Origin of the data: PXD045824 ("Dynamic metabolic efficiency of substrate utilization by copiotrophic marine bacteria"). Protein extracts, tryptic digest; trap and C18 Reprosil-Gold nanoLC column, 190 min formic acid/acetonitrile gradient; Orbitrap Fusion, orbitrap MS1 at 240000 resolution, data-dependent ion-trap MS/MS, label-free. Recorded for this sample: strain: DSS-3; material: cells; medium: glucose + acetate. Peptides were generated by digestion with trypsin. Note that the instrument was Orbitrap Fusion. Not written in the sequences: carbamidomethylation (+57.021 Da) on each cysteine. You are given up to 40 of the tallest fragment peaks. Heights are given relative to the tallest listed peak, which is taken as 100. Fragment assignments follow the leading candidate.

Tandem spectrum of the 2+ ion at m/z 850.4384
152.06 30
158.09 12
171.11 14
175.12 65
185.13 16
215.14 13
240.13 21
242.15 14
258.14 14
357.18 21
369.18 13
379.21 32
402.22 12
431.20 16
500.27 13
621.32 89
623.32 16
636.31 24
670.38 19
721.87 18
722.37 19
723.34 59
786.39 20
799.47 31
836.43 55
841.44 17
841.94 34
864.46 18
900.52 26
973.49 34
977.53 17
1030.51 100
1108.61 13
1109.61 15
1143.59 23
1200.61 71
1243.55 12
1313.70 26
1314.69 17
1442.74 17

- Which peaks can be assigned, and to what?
  1030.51,y10
1200.61,y12
175.12,y1
723.34,y7
836.43,y8
973.49,y9
841.94,prec-H2O(2+)+i
379.21,y3
1313.70,y13
636.31,y6
1143.59,y11
240.13,b2-H2O
786.39,y15(2+)
722.37,y14(2+)+i
670.38,b6
864.46,b8
721.87,y14(2+)
1442.74,y14
841.44,prec-H2O(2+)
977.53,b9
171.11,internal LG
258.14,b2
500.27,b4
369.18,b3-H2O
158.09,y1-NH3

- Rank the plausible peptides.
  - KEELGLGHLSGAEFGR (confident, 99%)

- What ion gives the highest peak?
  At m/z 1030.51: y10, corresponding to the last 10 residues (GHLSGAEFGR), charge 1+.

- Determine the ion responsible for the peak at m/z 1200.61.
  m/z 1200.61 is due to y12, that is, the last 12 residues (GLGHLSGAEFGR), charge 1+.

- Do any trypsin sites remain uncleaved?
  Yes, 1; the enzyme did not cut after K1.

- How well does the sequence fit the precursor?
  Error in ppm: -3.9 (calculated m/z 850.4417).